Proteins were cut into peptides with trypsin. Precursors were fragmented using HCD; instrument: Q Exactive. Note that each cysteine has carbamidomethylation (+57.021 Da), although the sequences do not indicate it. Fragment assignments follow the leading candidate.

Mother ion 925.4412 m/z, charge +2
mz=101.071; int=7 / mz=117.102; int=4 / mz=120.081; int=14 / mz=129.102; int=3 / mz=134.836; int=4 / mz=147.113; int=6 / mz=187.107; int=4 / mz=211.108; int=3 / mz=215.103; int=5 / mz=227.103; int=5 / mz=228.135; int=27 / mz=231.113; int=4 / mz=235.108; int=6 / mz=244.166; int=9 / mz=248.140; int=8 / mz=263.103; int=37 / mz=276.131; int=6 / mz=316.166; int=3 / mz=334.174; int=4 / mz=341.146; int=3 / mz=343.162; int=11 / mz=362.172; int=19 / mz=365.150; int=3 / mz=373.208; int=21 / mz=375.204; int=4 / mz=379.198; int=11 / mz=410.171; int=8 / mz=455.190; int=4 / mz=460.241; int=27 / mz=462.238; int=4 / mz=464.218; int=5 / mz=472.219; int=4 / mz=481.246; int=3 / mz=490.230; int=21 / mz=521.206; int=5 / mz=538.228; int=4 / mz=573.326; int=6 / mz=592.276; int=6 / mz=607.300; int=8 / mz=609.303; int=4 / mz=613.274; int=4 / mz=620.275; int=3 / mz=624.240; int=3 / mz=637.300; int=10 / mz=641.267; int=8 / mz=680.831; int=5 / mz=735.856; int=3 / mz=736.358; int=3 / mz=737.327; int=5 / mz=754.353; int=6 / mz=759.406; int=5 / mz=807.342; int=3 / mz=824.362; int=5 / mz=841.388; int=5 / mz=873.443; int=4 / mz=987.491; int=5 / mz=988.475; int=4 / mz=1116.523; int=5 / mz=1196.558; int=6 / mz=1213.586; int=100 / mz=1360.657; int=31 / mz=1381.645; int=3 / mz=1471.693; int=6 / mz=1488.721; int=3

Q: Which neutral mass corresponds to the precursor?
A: The m/z less the proton mass (1.00728), all multiplied by 2, is 1848.868 Da.

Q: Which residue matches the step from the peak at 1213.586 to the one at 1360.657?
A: Subtraction gives 147.071, which matches the residue mass of phenylalanine (F) (147.068).

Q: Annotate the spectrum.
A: immonium Q 101.07, immonium F 120.08, y1-H2O 129.10, y1 147.11, int DV-CO 187.11, int DV 215.10, int PE 227.10, int VQ 228.14, a2 235.11, b2 263.10, a3 334.17, int PEN 341.15, int DVQ 343.16, b3 362.17, y3 373.21, int VQF 375.20, int PENN 455.19, y4 460.24, a4 462.24, b4-H2O 472.22, b4 490.23, y5 573.33, y10++ 607.30, a5 609.30, b5-NH3 620.28, b5 637.30, int PENNW 641.27, y11++ 680.83, y12-H2O++ 735.86, y12-H2O++ isotope 736.36, int PENNWI 754.35, y6 759.41, y7 873.44, y8 987.49, y10-NH3 1196.56, y10 1213.59, y11 1360.66, y12-NH3 1471.69, y12 1488.72

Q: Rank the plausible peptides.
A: FDVQFPENNWISPEK (high, 99%)

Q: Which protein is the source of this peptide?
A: DnaJ homolog subfamily A member 2 (DNAJA2, Q5ZIZ7, Gallus gallus), residues 333 to 347.

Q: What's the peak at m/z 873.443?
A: Ion: y7. m/z: 873.443. Corresponds to the last 7 residues (NWISPEK), charge 1+.